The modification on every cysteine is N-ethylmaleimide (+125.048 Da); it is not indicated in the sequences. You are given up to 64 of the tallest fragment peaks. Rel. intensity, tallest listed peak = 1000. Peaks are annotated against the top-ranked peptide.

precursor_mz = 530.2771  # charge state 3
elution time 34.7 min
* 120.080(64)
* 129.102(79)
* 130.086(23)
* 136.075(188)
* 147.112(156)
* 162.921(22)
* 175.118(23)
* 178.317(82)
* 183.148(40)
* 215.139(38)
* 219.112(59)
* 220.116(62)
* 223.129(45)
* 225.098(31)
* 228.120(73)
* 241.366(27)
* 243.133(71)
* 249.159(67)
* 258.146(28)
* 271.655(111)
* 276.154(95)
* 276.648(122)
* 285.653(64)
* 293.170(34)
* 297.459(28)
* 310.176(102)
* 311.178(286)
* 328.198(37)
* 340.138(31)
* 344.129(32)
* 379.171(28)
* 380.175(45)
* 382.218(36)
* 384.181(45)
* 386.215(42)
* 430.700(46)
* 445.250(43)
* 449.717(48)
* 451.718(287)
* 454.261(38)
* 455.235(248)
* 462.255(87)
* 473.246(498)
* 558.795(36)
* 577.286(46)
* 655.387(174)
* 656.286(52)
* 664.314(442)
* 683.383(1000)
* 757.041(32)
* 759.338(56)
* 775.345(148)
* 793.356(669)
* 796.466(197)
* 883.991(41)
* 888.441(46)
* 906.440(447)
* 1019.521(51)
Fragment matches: 129.10: y1-H2O+, 130.09: y1-NH3+, 147.11: y1+, 215.14: int LE-CO, 228.12: b4-H2O++, 243.13: int LE, 258.15: y2-H2O+, 276.15: y2+, 276.65: b5-H2O++, 285.65: b5++, 386.22: b3+, 445.25: a4+, 455.24: b4-H2O+, 462.26: y4+, 473.25: b4+, 558.80: y10++, 577.29: y5+, 655.39: a6+, 664.31: y6+, 683.38: b6+, 775.35: y7-H2O+, 793.36: y7+, 796.47: b7+, 906.44: y8+, 1019.52: y9+
Candidate: RTQSPLLESDSVEK (99%)
Elemental formula: C66H113N19O26
Monoisotopic mass: 1587.8104 Da
Precursor mass error: -0.6 ppm
Explained intensity: 69%
Bond coverage: 10 of 13
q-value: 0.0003

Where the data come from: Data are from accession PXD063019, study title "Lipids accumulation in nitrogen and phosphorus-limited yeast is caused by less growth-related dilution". The study's record names Yarrowia lipolytica and Rhodotorula toruloides. Sample details: strain: IFO0880; material: cells; method: label-free data-dependent acquisition, Orbitrap Fusion Lumos. Proteins were cut into peptides with trypsin. Precursors were fragmented using HCD.